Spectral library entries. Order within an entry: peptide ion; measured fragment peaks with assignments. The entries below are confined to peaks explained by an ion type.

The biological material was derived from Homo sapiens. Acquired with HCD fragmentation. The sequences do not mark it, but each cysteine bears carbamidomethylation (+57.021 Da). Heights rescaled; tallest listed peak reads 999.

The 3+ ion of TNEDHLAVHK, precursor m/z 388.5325
[110.072, 999] "imm(H)"
[129.103, 399] "y1-H2O+"
[130.087, 252] "y1-NH3+"
[147.113, 301] "y1+"
[198.088, 61] "b2-H2O+"
[199.072, 93] "b2-NH3+"
[216.099, 228] "b2+"
[237.135, 101] "VH internal"
[244.093, 68] "NE internal"
[251.151, 50] "HL internal"
[253.094, 108] "DH internal"
[266.162, 311] "y2-H2O+"
[284.172, 319] "y2+"
[308.173, 138] "AVH internal"
[352.715, 195] "y6++"
[364.126, 163] "EDH-H2O internal"
[365.230, 58] "y3-H2O+"
[382.137, 115] "EDH internal"
[383.241, 112] "y3+"
[401.224, 89] "y7-H2O++"
[410.228, 152] "y7++"
[421.256, 140] "HLAV internal"
[436.268, 115] "y4-H2O+"
[437.215, 56] "DHLA internal"
[454.278, 312] "y4+"
[465.745, 349] "y8-H2O++"
[474.750, 192] "y8++"
[496.177, 75] "NEDH internal"
[522.766, 120] "y9-H2O++"
[523.262, 408] "y9-NH3++"
[531.772, 373] "y9++"
[567.364, 224] "y5+"
[597.226, 71] "b5+"
[704.423, 85] "y6+"
[819.450, 72] "y7+"
Est. probability: 0.99

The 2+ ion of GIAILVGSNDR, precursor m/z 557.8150
[143.118, 128] "a2+"
[157.134, 39] "IA-CO internal"
[171.113, 140] "b2+"
[175.119, 52] "y1+"
[185.129, 40] "IA internal"
[199.181, 46] "IL-CO internal"
[227.176, 45] "IL internal"
[242.150, 496] "b3+"
[298.213, 65] "IAI internal"
[327.240, 158] "a4+"
[355.234, 405] "b4+"
[380.703, 21] "y7++"
[397.278, 35] "AILV internal"
[404.189, 36] "y3+"
[437.244, 41] "y8++"
[440.324, 134] "a5+"
[468.319, 211] "b5+"
[472.763, 20] "y9++"
[491.222, 164] "y4+"
[539.391, 70] "a6+"
[548.243, 999] "y5+"
[548.810, 33] "precursor-H2O++"
[567.387, 152] "b6+"
[647.311, 908] "y6+"
[760.396, 853] "y7+"
[873.478, 170] "y8+"
[944.515, 157] "y9+"
Est. probability: 0.99